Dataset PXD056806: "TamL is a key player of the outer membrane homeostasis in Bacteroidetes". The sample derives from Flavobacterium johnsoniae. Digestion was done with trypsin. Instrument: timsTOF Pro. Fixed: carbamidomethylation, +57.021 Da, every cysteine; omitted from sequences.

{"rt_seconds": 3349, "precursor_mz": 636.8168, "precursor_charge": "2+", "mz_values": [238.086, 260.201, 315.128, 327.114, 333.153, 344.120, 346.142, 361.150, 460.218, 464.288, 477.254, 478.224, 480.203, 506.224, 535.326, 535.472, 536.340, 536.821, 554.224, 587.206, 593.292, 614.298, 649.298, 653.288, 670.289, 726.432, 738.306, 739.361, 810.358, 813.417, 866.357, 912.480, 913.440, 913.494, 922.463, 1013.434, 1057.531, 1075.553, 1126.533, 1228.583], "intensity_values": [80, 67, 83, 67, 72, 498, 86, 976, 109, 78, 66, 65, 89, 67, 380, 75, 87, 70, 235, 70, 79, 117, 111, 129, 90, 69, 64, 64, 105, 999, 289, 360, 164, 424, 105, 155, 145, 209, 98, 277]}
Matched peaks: y2 at 260.201; a3 at 333.153; b3-NH3 at 344.120; b3 at 361.150; b4 at 460.218; y4 at 464.288; y5 at 535.326; y10-H2O^2 at 593.292; b6 at 738.306; y7 at 813.417; b8 at 866.357; y8 at 912.480; b9 at 1013.434; y9-H2O at 1057.531; y9 at 1075.553; b10 at 1126.533
Leading candidate: S(-h2o)QYVYDAGFIK (prob. 0.85); alternatively none of these (prob. 0.15)
Mass error: +0.3 ppm | Backbone bonds with an ion: 8 of 10 | Taxon: Flavobacterium johnsoniae | Neutral mass: 1271.619 Da | Residues the ladder does not order: S1-Q2, Y5-D6